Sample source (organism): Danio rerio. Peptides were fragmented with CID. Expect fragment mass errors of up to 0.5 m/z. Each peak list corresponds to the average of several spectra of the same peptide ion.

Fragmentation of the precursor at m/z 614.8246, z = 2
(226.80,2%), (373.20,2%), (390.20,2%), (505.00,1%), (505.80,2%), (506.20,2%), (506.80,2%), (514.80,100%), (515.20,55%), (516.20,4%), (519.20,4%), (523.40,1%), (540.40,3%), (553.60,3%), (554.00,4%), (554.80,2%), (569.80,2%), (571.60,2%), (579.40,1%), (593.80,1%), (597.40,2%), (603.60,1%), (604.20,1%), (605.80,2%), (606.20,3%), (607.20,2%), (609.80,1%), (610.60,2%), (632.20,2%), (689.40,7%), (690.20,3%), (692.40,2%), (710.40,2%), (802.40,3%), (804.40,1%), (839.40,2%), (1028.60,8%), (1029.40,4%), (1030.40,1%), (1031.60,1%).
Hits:
#1 SLPELGLEQDK (very high)
Chemical formula: C53H89N13O20
Matched intensity: 56%
Cleavages seen: 5 of 10
Assignments: 390.20 y3, 519.20 y4, 689.40 y6, 802.40 y7, 1028.60 y9, 514.80 y9²⁺, 540.40 b5, 710.40 b7, 839.40 b8, 605.80 precursor-H2O²⁺, 1029.40 y9+i